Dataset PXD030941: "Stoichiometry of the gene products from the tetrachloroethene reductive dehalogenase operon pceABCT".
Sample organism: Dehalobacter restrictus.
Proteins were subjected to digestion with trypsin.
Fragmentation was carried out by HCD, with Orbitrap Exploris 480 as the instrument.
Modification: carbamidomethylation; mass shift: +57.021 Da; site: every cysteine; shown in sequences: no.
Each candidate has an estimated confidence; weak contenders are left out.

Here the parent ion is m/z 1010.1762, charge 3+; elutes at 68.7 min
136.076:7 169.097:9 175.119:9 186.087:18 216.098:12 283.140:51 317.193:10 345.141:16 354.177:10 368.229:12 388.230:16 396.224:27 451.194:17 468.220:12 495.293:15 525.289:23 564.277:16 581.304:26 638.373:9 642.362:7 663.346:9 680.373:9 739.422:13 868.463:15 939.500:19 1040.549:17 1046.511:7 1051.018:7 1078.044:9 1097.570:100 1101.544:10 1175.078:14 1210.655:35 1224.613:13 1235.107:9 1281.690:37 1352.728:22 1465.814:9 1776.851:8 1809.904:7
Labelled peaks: {"1097.570": "y11", "283.140": "b3", "1281.690": "y13", "1210.655": "y12", "396.224": "internal PANI", "581.304": "b6", "525.289": "y5", "1352.728": "y14", "939.500": "y9", "186.087": "b2", "451.194": "b5-NH3", "1040.549": "y10", "564.277": "b6-NH3", "388.230": "y4", "868.463": "y8", "495.293": "internal PANIV", "1175.078": "y23²⁺", "739.422": "y7", "1224.613": "y24²⁺", "468.220": "b5", "317.193": "y3", "1101.544": "y22²⁺", "354.177": "b4", "169.097": "internal PA", "663.346": "b7-NH3", "680.373": "b7", "1465.814": "y15", "175.119": "y1", "638.373": "y6", "642.362": "internal PANIVF", "1051.018": "y21²⁺", "1809.904": "y19", "136.076": "imm Y"}
Interpretation: ANPANIVFTYQGDGDLAAIGTAETIHAAAR
Posterior probability: 0.99
Close rivals: none found
Modifications: none
Molecular formula: C132H206N38O44
Precursor error: +0.6 ppm
Matched intensity: 89%
Bond coverage: 23 of 29
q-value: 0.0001
From protein: 2-oxoglutarate oxidoreductase (GQ588_09200, A0A857DIN1)
Position in protein: 82-111
Precursor neutral mass: 3027.507 Da
Stretches of unproven order: A1-N2, Y10-Q11, G12-D15